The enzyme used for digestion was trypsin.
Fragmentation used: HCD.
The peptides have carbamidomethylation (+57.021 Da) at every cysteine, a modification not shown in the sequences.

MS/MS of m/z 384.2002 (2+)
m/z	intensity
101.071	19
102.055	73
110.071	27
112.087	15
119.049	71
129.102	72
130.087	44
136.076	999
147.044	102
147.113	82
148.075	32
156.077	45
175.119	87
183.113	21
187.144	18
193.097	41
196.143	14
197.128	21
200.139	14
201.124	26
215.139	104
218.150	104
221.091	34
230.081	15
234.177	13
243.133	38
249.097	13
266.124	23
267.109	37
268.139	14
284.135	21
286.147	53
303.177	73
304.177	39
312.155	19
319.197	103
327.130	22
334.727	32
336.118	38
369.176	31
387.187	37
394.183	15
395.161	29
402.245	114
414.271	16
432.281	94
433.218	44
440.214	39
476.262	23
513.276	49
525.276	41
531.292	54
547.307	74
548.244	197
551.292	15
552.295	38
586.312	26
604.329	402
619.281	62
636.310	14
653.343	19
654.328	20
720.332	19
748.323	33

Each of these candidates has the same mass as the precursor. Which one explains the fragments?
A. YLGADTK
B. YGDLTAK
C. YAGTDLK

B fits best.

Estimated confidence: high
Assigned peaks: imm(Y) 136.076, y6 604.329, y2 218.150, int(LT) 215.139, y3 319.197, y4 432.281, y1 147.113, y5 547.307, y1-H2O 129.102, y1-NH3 130.087, a2 193.097, b3 336.118, int(GDLT) 387.187, b2 221.091, y6-H2O 586.312, y2-NH3 201.124, int(LT-H2O) 197.128, int(LT-CO) 187.144, y4-H2O 414.271, y2-H2O 200.139